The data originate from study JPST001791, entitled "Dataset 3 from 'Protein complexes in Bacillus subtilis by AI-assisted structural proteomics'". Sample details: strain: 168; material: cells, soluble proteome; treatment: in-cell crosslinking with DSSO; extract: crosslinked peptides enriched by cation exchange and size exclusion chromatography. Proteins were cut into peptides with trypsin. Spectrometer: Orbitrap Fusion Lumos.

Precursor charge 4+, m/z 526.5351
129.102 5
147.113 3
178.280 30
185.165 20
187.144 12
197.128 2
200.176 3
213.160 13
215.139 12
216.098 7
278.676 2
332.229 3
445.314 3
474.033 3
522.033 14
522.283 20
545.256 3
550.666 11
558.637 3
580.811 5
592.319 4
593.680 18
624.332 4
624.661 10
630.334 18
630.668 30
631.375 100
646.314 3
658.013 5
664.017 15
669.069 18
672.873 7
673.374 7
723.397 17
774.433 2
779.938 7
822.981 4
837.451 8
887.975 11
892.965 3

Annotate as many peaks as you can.
147.113 (y(1)+), 332.229 (y(3)+), 445.314 (y(4)+), 774.433 (y(7)+), 580.811 (y(10)++), 672.873 (y(12)++), 723.397 (y(13)++), 779.938 (y(14)++), 837.451 (y(15)++), 558.637 (y(15)+++), 887.975 (y(16)++), 592.319 (y(16)+++), 630.334 (y(17)+++), 664.017 (y(18)+++), 215.139 (b(2)+), 545.256 (b(5)+), 129.102 (y(1)-H2O+), 278.676 (y(5)-H2O++), 197.128 (b(2)-H2O+), 187.144 (a(2)+), 522.033 (prec-H2O++++), 522.283 (prec-NH3++++), 630.668 (y(17)+++ M+1), 673.374 (y(12)++ M+1)

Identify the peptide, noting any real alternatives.
LTNTDITALKEEAEELGKK
Estimated probability: 99%

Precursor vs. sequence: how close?
Theoretical m/z 526.5349; mass error +0.3 ppm.